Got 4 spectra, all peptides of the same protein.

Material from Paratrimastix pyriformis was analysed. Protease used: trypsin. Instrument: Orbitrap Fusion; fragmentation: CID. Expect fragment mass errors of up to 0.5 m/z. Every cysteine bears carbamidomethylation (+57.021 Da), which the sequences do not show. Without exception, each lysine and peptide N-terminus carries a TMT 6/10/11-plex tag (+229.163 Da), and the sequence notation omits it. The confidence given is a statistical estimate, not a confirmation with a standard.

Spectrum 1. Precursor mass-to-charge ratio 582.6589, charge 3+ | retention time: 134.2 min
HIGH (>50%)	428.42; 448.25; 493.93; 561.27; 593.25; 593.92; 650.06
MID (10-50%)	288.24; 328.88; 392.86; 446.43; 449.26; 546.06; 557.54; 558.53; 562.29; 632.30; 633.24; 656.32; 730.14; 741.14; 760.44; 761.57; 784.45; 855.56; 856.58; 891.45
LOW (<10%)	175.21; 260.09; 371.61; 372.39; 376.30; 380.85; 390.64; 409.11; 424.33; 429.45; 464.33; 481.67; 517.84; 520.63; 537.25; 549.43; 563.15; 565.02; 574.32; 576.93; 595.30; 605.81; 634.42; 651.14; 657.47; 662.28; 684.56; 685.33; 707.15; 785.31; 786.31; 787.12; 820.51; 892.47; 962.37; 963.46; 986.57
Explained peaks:
y1 175.21
y2 288.24
y3 448.25
y4 561.27
y5 632.30
y6 760.44
y6++ 380.85
y7 891.45
y7++ 446.43
y8 962.37
y8++ 481.67
y9++ 546.06
y10++ 595.30
b4 656.32
b4++ 328.88
b5 784.45
b5++ 392.86
b6 855.56
b6++ 428.42
b7 986.57
b7++ 493.93
b9++ 593.25
b10++ 650.06
b11++ 730.14
y3 13C 449.26
y4 13C 562.29
y5 13C 633.24
b4 13C 657.47
y6 13C 761.57
b5 13C 785.31
b6 13C 856.58
y7 13C 892.47
y8 13C 963.46
Match: VEVVQAMQALCLR, 0.99

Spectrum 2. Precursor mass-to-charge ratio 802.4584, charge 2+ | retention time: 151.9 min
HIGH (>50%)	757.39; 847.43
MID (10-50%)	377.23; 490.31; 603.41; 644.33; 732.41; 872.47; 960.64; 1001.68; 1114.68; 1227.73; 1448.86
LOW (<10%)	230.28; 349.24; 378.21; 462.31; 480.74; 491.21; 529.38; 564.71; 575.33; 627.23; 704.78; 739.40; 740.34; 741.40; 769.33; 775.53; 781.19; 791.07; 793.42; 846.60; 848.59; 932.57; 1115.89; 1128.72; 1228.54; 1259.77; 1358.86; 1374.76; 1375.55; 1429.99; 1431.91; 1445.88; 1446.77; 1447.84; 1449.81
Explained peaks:
y6 644.33
y7 757.39
y8 872.47
y9 1001.68
y10 1114.68
y11 1227.73
b1 377.23
b2 490.31
b3 603.41
b4 732.41
b5 847.43
b6 960.64
b8 1128.72
b9 1259.77
b10 1358.86
b11 1429.99
y6-NH3 627.23
y7-H2O 739.40
a1 349.24
a2 462.31
p-H2O++ 793.42
b1 13C 378.21
b2 13C 491.21
b5 13C 848.59
y11 13C 1228.54
Match: FLLEDLPAMVAR, 0.99

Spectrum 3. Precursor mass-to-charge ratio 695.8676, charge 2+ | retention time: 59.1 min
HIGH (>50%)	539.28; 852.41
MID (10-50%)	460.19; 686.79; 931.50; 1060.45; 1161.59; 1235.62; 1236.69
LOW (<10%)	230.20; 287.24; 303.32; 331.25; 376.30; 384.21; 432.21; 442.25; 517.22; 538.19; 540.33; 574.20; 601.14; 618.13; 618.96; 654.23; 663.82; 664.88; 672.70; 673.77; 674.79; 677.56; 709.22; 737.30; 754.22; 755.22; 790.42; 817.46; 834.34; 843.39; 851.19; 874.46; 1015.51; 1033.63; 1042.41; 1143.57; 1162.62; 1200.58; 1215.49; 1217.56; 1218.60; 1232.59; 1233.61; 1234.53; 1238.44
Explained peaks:
y1 376.30
y2 539.28
y3 654.23
y4 817.46
y5 874.46
y6 931.50
y7 1060.45
b1 331.25
b2 460.19
b3 517.22
b4 574.20
b5 737.30
b6 852.41
b7 1015.51
b2-H2O 442.25
b6-H2O 834.34
a1 303.32
a2 432.21
p-H2O++ 686.79
y2 13C 540.33
Match: TEGGYDYK, 0.99

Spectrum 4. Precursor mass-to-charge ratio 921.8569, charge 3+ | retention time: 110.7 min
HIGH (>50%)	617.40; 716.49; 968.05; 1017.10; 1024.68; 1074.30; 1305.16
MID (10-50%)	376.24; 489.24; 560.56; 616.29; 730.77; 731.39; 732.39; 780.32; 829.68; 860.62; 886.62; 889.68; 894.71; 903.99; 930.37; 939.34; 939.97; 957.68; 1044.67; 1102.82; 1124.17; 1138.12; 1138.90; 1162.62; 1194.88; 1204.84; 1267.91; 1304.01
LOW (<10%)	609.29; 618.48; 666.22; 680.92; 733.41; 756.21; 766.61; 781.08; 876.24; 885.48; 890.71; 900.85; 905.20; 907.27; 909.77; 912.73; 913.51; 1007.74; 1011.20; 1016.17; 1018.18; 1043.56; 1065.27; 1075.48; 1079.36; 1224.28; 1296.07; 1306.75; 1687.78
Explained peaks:
y1 376.24
y3 560.56
y4 617.40
y5 716.49
y7 886.62
y8 957.68
y9 1044.67
y10 1204.84
y15++ 1017.10
y17++ 1124.17
y19++ 1224.28
b4 616.29
b5 731.39
b7++ 609.29
b9++ 730.77
b10++ 780.32
b11++ 860.62
b12++ 903.99
b13++ 939.34
b14++ 968.05
b15++ 1024.68
b16++ 1074.30
b17++ 1102.82
b18++ 1138.12
b19++ 1194.88
b16-H2O++ 1065.27
y2 or a3 489.24
y6 or y14-H2O++ 829.68
y4 13C 618.48
b5 13C 732.39
Match: SSIVDKENEVCSAGLVGALK, 0.99

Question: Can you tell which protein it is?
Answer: Coatomer subunit gamma (PAPYR_2264, A0ABQ8UPY7).

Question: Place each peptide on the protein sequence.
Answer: SSIVDKENEVCSAGLVGALK (222-241), VEVVQAMQALCLR (455-467), TEGGYDYK (485-492), FLLEDLPAMVAR (655-666).

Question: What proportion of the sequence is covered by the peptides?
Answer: 53 of 1022 residues (5%).